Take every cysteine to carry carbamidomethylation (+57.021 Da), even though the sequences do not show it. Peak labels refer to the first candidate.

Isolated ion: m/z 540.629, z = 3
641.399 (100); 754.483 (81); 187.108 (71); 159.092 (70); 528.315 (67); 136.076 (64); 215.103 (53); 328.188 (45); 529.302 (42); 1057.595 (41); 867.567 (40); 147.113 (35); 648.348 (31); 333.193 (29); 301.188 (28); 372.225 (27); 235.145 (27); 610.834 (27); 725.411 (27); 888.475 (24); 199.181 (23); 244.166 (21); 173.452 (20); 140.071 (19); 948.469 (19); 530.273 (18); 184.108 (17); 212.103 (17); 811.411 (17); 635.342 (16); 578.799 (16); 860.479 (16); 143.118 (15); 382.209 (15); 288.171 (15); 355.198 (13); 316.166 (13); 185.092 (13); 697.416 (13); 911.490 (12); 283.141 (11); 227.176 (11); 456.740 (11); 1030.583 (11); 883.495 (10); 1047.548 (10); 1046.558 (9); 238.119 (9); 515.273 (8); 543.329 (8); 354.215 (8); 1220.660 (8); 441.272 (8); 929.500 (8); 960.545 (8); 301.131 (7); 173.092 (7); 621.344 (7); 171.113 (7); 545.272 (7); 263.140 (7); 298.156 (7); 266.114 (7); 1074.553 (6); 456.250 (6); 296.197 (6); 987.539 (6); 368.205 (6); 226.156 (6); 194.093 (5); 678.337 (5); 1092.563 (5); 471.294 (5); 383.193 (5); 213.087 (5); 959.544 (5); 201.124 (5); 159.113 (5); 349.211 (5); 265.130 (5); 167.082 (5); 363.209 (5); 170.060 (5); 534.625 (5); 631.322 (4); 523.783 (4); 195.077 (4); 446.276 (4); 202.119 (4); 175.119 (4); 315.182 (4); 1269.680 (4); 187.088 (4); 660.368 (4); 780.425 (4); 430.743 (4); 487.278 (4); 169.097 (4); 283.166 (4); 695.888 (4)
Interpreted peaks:
mz,ion
136.076,imm(Y)
147.113,y1
159.092,imm(W)
202.119,a2
212.103,b2-H2O
213.087,b2-NH3
283.141,b3-H2O
315.182,y2-H2O
316.166,y2-NH3
333.193,y2
368.205,internal PNR
382.209,b4-H2O
383.193,b4-NH3
446.276,y3
456.740,b8-H2O²⁺
515.273,internal PNRF
529.302,y8²⁺
530.273,b9-H2O²⁺
534.625,p-H2O³⁺
543.329,y4
545.272,b5-H2O
578.799,b10-H2O²⁺
610.834,y9²⁺
635.342,b11-H2O²⁺
660.368,y10²⁺
695.888,y11²⁺
725.411,internal PNRFPL
960.545,y7
1057.595,y8
1220.660,y9
1269.680,b11-H2O
Sequence: QTAVYPNRFPLWK
Confidence: 99%
Molecular formula: C78H114N20O18; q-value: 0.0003; Stretches of unproven order: Q1-T2, N7-F9

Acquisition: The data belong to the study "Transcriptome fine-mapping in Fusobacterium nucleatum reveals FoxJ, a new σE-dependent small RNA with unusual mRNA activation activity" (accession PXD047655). Sample origin: Fusobacterium nucleatum subsp. nucleatum ATCC 23726. The digesting enzyme was trypsin. Fragmentation by HCD; spectra measured on Orbitrap Fusion.